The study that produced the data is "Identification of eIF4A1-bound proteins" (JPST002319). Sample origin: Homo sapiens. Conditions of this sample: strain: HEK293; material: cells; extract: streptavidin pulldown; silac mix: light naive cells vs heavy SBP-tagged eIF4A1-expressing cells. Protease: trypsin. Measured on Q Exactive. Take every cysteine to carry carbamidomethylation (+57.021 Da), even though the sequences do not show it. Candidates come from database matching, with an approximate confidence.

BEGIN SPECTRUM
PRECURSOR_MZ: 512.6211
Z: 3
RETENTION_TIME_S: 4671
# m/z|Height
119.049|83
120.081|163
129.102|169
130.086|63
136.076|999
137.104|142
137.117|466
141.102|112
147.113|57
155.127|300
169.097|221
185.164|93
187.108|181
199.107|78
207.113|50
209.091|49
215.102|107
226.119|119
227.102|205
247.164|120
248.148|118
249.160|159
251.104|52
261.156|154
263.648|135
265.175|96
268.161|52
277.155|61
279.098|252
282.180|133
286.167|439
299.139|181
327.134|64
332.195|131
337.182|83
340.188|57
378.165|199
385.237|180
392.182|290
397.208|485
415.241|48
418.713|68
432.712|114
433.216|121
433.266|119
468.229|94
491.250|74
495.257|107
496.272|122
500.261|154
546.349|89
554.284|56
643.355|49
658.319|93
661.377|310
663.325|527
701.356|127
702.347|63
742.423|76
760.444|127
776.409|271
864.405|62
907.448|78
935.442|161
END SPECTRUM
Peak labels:
y1 +K(+8)	155.127
y2 +M	286.167
y3 +V	385.237
y4 +D	500.261
y5 +Y	663.325
y6 +L	776.409
b2 +K(+8)Q	265.175
b4 +PA	433.266
b5 +L	546.349
b6 +D	661.377
b7 +V	760.444
y1-H2O	137.117
b2-H2O	247.164
b2-NH3	248.148
internal PAL	282.180
internal YDV	378.165
internal LYD	392.182
internal PALD	397.208
internal DVLY	491.250
Y immonium	136.076
Hits:
#1 K(+8)QPALDVLYDVMK(+8) (0.99)
Modified residues: a heavy SILAC label on K1 and a heavy SILAC label on K13; Calculated mass: 1534.8400 Da; Mass error: +1.0 ppm; Backbone bonds with an ion: 10 of 12; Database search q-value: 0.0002; Organism: Homo sapiens; Order not fixed by the main ion series: K1-Q2, P3-A4